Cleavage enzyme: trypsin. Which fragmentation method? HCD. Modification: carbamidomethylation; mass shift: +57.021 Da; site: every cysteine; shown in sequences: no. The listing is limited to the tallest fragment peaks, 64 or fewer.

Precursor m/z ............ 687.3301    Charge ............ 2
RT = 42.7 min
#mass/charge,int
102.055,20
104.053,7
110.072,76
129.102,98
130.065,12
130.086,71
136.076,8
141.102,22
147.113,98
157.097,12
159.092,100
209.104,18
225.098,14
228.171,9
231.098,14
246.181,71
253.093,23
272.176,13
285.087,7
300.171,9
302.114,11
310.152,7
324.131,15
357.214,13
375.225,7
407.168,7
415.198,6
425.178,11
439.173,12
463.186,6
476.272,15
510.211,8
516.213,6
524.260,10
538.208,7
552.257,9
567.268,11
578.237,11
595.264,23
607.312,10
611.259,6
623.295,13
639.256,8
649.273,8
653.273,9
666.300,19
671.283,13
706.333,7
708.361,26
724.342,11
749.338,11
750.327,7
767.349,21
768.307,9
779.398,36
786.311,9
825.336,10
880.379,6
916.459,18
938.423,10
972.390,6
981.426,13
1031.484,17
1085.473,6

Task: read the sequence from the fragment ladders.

The 2+ precursor at m/z 687.3301 corresponds to a neutral mass of 1372.646 Da.

y ions read from the C-terminal end; the starting point is water plus a proton (19.018):
y1 147.113: +128.095 = K
y2 246.181: +99.068 = V
y3 375.225: +129.044 = E
y4 476.272: +101.047 = T
y5 607.312: +131.040 = M
y6 708.361: +101.049 = T
y7 779.398: +71.037 = A
y8 916.459: +137.061 = H
y9 1031.484: +115.025 = D
Step from the last y ion to MH+: 342.17 = a mass that would fit R + W

b ions in order from the N-terminus, measured from a proton (1.007):
b ion 157.097: +156.090 = a mass that would fit R, or G + V
b ion 595.264: +438.167 = a stretch that the mass alone does not identify
b ion 666.300: +71.036 = A
b ion 767.349: +101.049 = T

The complement of y 1031.484 lies 186.08 from b 157.097: W

Sequence with mass gaps: [156.090 Da]WDHATMTEVK.

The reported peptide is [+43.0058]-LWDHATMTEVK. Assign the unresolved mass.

156.090: [+43.0058]-L, 156.090 by calculation
The peptide's calculated mass is 1372.645 Da.

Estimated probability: 0.99
Peaks accounted for:
147.113 → y1
246.181 → y2
375.225 → y3
476.272 → y4
607.312 → y5
708.361 → y6
779.398 → y7
916.459 → y8
1031.484 → y9
157.097 → b1
595.264 → b4
666.300 → b5
767.349 → b6
130.086 → y1-NH3
228.171 → y2-H2O
357.214 → y3-H2O
749.338 → b6-H2O
880.379 → b7-H2O
981.426 → b8-H2O
129.102 → a1
567.268 → a4
209.104 → int HA
225.098 → int DH-CO
231.098 → int TE
253.093 → int DH
302.114 → int WD
310.152 → int HAT
324.131 → int DHA
425.178 → int DHAT
439.173 → int WDH
463.186 → int TMTE
510.211 → int WDHA
102.055 → Imm-E
104.053 → Imm-M
110.072 → Imm-H
159.092 → Imm-W